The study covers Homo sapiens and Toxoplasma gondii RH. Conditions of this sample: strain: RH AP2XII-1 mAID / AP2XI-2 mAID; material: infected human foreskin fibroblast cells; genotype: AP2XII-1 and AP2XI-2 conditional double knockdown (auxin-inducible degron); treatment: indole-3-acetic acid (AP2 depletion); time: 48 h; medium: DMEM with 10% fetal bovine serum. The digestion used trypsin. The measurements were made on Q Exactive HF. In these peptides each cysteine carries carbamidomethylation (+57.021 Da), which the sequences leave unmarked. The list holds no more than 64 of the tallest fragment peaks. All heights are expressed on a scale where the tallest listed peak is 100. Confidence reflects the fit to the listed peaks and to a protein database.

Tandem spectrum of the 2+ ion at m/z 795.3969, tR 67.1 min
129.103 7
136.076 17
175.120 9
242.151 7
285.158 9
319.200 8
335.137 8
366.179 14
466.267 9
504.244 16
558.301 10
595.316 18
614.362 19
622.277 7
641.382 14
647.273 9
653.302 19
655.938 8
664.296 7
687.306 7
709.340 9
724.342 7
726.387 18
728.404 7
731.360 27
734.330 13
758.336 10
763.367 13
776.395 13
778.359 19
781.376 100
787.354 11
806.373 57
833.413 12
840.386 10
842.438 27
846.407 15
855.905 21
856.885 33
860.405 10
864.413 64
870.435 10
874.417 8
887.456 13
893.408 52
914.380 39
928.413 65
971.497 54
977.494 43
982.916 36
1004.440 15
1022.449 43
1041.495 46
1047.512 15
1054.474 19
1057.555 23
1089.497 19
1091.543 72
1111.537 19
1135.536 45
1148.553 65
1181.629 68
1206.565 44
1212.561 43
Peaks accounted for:
mz,ion
806.37,y7
893.41,y8
1022.45,y9
1135.54,y10
1206.57,y11
242.15,b3
129.10,y1-H2O
1004.44,y9-H2O
Peptide matches:
  AVAAAALESPSSDLCK (confidence 90%)
Matched intensity: 17%
Bonds covered: 6 of 15
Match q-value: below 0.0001
Observed mass: 1588.779 Da
Likely co-fragmented peptide: DTYGNLM[Oxidation]GEEFTAK [z=2] - y3 319.20, y4 466.27, b6 664.30, y7 781.38, y8 928.41, y9 1041.50, y11 1212.56